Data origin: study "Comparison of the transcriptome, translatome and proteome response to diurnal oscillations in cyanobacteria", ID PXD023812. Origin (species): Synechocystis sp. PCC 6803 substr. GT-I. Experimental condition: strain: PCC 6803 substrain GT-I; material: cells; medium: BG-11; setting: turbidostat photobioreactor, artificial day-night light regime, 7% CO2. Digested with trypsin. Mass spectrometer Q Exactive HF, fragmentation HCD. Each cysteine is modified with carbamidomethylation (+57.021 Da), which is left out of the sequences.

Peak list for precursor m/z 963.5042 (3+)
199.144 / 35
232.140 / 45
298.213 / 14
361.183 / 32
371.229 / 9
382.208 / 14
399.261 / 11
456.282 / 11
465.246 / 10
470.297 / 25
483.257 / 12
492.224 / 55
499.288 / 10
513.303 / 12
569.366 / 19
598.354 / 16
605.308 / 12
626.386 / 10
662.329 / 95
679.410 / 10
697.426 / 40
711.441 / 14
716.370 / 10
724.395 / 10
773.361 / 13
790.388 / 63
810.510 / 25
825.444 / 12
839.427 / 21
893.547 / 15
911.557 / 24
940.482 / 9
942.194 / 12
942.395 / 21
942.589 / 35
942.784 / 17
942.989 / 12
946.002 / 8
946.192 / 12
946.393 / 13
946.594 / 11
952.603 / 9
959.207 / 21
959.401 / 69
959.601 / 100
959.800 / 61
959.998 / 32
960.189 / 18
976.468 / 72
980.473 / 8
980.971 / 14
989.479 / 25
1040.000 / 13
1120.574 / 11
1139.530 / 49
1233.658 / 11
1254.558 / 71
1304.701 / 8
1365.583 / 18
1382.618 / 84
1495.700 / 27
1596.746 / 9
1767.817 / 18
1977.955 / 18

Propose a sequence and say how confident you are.
VVVTGLGAITPIGNTLQDYWQGLMEGR (0.99)

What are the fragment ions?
[(662.329, "y6"), (1382.618, "y11"), (976.468, "y8"), (1254.558, "y10"), (790.388, "y7"), (492.224, "y4"), (1139.530, "y9"), (232.140, "y2"), (697.426, "b8"), (199.144, "b2"), (361.183, "y3"), (1495.700, "y12"), (810.510, "b9"), (989.479, "y17^2+"), (911.557, "b10"), (569.366, "b6"), (1977.955, "y17"), (1365.583, "y11-17"), (1767.817, "y15"), (893.547, "b10-18"), (298.213, "b3"), (980.971, "y17-17^2+"), (382.208, "internal PIGN"), (1040.000, "y18^2+"), (773.361, "y7-17"), (483.257, "internal PIGNT"), (605.308, "y5"), (456.282, "b5"), (399.261, "b4"), (626.386, "b7"), (679.410, "b8-18"), (371.229, "internal VTGL"), (1596.746, "y13"), (980.473, "y17-18^2+")]

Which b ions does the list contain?
b2, b3, b4, b5, b6, b7, b8, b9 and b10.

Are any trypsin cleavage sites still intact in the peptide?
No.

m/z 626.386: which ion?
The peak at m/z 626.386 is the ion b7, which here means the first 7 residues (VVVTGLG), charge 1+.